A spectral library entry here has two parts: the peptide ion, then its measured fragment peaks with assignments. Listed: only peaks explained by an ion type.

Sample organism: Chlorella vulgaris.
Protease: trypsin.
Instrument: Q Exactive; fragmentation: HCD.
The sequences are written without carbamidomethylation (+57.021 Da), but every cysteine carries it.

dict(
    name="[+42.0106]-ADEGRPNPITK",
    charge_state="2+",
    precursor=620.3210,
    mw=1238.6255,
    m_z=np.array([102.055, 114.055, 129.102, 130.086, 147.113, 212.103, 229.082, 230.150, 245.077, 248.160, 312.190, 391.674, 425.223, 458.296, 506.282, 547.270, 571.246, 611.313, 669.392, 754.344, 782.341, 882.506, 964.482, 992.480, 1065.524, 1093.515]),
    ab=np.array([7, 13, 40, 23, 35, 8, 7, 9, 8, 44, 5, 7, 6, 8, 10, 6, 12, 5, 5, 5, 100, 3, 27, 25, 5, 6]),
    annotation=["imm. E", "b1", "y1-H2O", "y1-NH3", "y1", "int(PN)", "b2", "y2-H2O", "int(DE)", "y2", "int(PIT)", "b7^2+", "int(GRPN)", "y4", "y9^2+", "b10^2+", "b5", "prec-H2O^2+", "y6", "a7", "b7", "y8", "a9", "b9", "a10", "b10"]
)
Assignment confidence: firm, 99%

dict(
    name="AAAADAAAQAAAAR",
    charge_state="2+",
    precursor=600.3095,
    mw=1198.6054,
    m_z=np.array([101.071, 115.087, 143.081, 158.092, 159.077, 175.119, 186.123, 187.071, 200.103, 214.118, 246.157, 257.160, 258.108, 285.156, 329.146, 382.172, 388.228, 400.180, 459.269, 471.220, 587.323, 658.362, 729.400, 800.436, 915.466, 986.503]),
    ab=np.array([32, 60, 97, 14, 7, 48, 37, 18, 7, 100, 27, 7, 53, 15, 35, 12, 26, 26, 33, 20, 36, 84, 77, 60, 77, 33]),
    annotation=["imm. Q", "a2", "b2", "y1-NH3", "int(AD-CO)", "y1", "a3", "int(AD)", "int(AQ)", "b3", "y2", "a4", "int(AAD)", "b4", "int(AAAD)", "b5-H2O", "y4", "b5", "y5", "b6", "y6", "y7", "y8", "y9", "y10", "y11"]
)
Assignment confidence: firm, 99%

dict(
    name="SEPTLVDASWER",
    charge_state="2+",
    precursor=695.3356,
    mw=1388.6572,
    m_z=np.array([102.055, 159.092, 171.113, 175.119, 181.097, 187.144, 189.087, 197.128, 199.107, 215.138, 217.081, 286.140, 287.136, 294.181, 304.161, 312.191, 387.188, 397.171, 411.262, 415.182, 490.240, 510.254, 526.289, 528.268, 577.272, 587.298, 648.309, 763.335, 862.408, 975.488, 1076.535, 1086.518, 1173.589]),
    ab=np.array([11, 6, 47, 33, 60, 10, 48, 6, 60, 10, 27, 5, 5, 36, 7, 30, 6, 12, 11, 19, 8, 11, 6, 9, 16, 40, 65, 100, 79, 73, 46, 15, 41]),
    annotation=["imm. E", "imm. W", "int(PT-CO)", "y1", "int(PT-H2O)", "int(TL-CO)", "a2", "int(TL-H2O)", "int(PT)", "int(TL)", "b2", "a3", "y2-NH3", "int(PTL-H2O)", "y2", "int(PTL)", "a4", "b4-H2O", "int(PTLV)", "b4", "y3", "b5-H2O", "int(PTLVD)", "b5", "y4", "y10^2+", "y5", "y6", "y7", "y8", "y9", "b10", "y10"]
)
Assignment confidence: firm, 99%